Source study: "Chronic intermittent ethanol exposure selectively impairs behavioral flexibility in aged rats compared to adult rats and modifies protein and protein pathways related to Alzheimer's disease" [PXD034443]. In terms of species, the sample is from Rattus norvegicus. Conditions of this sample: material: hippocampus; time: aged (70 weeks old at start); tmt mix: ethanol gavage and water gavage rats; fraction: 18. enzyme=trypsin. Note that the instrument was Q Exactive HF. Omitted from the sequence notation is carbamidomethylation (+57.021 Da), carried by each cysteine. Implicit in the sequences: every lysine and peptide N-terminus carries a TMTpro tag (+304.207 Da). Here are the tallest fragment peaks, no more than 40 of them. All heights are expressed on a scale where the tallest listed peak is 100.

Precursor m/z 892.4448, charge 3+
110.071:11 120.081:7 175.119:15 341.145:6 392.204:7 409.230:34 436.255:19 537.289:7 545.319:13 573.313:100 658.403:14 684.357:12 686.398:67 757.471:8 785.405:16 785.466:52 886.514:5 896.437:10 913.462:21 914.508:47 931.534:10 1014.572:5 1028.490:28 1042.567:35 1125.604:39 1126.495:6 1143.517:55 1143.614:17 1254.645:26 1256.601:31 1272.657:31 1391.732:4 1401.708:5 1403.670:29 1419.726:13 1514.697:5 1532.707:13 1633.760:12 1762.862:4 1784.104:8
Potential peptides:
1. MHIVEQTEFIDDQTFQPHR 99%
Mods: only the fixed ones
Theoretical neutral mass: 2674.3134 Da
Mass error: -0.3 ppm
Matched intensity: 97%
Cleavages seen: 17 of 18
Measured neutral mass: 2674.313 Da
Stretches of unproven order: P17-H18
Identified fragments:
Imm-H: 110.071
Imm-F: 120.081
y1: 175.119
y3-NH3: 392.204
y3: 409.230
b1: 436.255
y4: 537.289
a2: 545.319
b2: 573.313
a3: 658.403
y5: 684.357
b3: 686.398
a4: 757.471
y6: 785.405
b4: 785.466
a5: 886.514
y7-NH3: 896.437
y7: 913.462
b5: 914.508
a6: 1014.572
y8: 1028.490
b6: 1042.567
b7-H2O: 1125.604
y9-NH3: 1126.495
y9: 1143.517
b7: 1143.614
b8-H2O: 1254.645
y10: 1256.601
b8: 1272.657
a9: 1391.732
b9-H2O: 1401.708
y11: 1403.670
b9: 1419.726
y12-H2O: 1514.697
y12: 1532.707
y13: 1633.760
b12: 1762.862